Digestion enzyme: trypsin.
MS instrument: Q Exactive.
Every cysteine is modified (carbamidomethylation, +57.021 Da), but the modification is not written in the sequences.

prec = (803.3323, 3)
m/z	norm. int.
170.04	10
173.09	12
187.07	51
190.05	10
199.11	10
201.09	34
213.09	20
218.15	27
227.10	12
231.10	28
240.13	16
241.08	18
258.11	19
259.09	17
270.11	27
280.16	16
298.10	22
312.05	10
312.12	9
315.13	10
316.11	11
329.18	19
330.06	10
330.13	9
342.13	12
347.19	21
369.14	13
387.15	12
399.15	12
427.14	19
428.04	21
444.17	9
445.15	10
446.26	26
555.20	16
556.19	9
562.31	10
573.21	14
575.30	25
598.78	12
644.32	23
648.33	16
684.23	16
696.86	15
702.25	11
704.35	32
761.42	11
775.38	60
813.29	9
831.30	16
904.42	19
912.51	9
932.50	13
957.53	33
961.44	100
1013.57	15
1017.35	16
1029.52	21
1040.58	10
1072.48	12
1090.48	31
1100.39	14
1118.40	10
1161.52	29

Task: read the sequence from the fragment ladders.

The precursor's neutral mass is 2406.975 Da, given m/z 803.3323 and charge 3+.

With water plus a proton (19.018) as the starting point, the y ladder from the C-terminus reads:
y2 218.15: +199.13 = a gap (could be A + K, in either order)
y3 347.19: +129.04 = E
y4 446.26: +99.07 = V
y5 575.30: +129.04 = E
y6 704.35: +129.05 = E
y7 775.38: +71.03 = A
y8 904.42: +129.04 = E
y9 961.44: +57.02 = G
y10 1090.48: +129.04 = E
y11 1161.52: +71.04 = A
How far from the last y ion to MH+? 1246.46 = a gap that this step does not resolve

Take a proton (1.007) as the start and read the b series from the N-terminus:
b2 259.09: +258.08 = maybe E + E
b3 316.11: +57.02 = G
b4 445.15: +129.04 = E
b5 573.21: +128.06 = Q
b6 702.25: +129.04 = E
b7 831.30: +129.05 = E
b9 1017.35: +186.05 = a gap (could be A + D, or E + G, in either order)
b10 1118.40: +101.05 = T

Joining the ladders at b 1118.40 and y 1161.52: 129.07 = E

The steps fix (258.08 Da)GEQEE(186.05 Da)TEAEGEAEEVE(199.13 Da), where a mass stands for residues that they leave open.

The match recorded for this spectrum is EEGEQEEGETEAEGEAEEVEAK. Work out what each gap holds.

258.08: EE, 258.085 by calculation
186.05: GE, 186.064 by calculation
199.13: AK, 199.132 by calculation
Calculated mass 2406.967 Da; observed 2406.975 Da.

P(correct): 0.99
Peak identities: 218.15 y2, 347.19 y3, 446.26 y4, 575.30 y5, 704.35 y6, 775.38 y7, 904.42 y8, 961.44 y9, 1090.48 y10, 1161.52 y11, 259.09 b2, 316.11 b3, 445.15 b4, 573.21 b5, 702.25 b6, 831.30 b7, 1017.35 b9, 1118.40 b10, 329.18 y3-H2O, 1072.48 y10-H2O, 241.08 b2-H2O, 298.10 b3-H2O, 427.14 b4-H2O, 555.20 b5-H2O, 556.19 b5-NH3, 684.23 b6-H2O, 813.29 b7-H2O, 1100.39 b10-H2O, 231.10 a2, 173.09 int. EA-CO, 187.07 int. EG, 201.09 int. EA, 258.11 int. EQ, 312.12 int. EAE-H2O, 315.13 int. GEQ, 330.13 int. EAE, 369.14 int. EQE-H2O, 387.15 int. EQE, 444.17 int. EGEQ